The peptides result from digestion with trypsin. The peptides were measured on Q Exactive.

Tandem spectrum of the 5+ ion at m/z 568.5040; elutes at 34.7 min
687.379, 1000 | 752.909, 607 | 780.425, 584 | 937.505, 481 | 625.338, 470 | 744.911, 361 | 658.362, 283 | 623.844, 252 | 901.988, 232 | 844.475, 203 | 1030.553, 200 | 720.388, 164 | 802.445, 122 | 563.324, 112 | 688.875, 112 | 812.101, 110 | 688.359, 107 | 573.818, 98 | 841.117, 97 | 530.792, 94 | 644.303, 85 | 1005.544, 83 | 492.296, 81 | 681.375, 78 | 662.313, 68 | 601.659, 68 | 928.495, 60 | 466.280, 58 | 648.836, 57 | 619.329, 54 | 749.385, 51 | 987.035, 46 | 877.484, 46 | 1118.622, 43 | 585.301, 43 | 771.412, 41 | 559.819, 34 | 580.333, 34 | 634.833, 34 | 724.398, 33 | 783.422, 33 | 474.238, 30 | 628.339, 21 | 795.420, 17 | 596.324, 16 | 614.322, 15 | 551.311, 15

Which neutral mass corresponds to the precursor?
(m/z − 1.00728) × 5 = 2837.484 Da.

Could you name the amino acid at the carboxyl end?
Arginine, symbol R.

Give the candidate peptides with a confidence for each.
VFASSSTVSVADKAIESVEETERLKR (almost certain)

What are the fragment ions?
474.238 = b5-H2O, 530.792 = y8²⁺, 563.324 = y14³⁺, 580.333 = y9²⁺, 601.659 = y15³⁺, 623.844 = y10²⁺, 625.338 = y16³⁺, 658.362 = y17³⁺, 662.313 = b7-H2O, 687.379 = y18³⁺, 688.359 = y11²⁺, 720.388 = y19³⁺, 744.911 = y12²⁺, 771.412 = y13-H2O²⁺, 780.425 = y13²⁺, 812.101 = y22³⁺, 841.117 = y23³⁺, 844.475 = y14²⁺, 901.988 = y15²⁺, 928.495 = y16-H2O²⁺, 937.505 = y16²⁺, 987.035 = y17²⁺, 1030.553 = y18²⁺

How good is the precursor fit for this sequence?
The m/z calculates to 568.5027, so the error is +2.3 ppm.

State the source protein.
Probable plastid-lipid-associated protein 1, chloroplastic (PAP1, O81439), residues 71 to 96 (shared; other genes: 1).

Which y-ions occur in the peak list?
y8, y9, y10, y11, y12, y13, y14, y15, y16, y17, y18, y19, y22 and y23.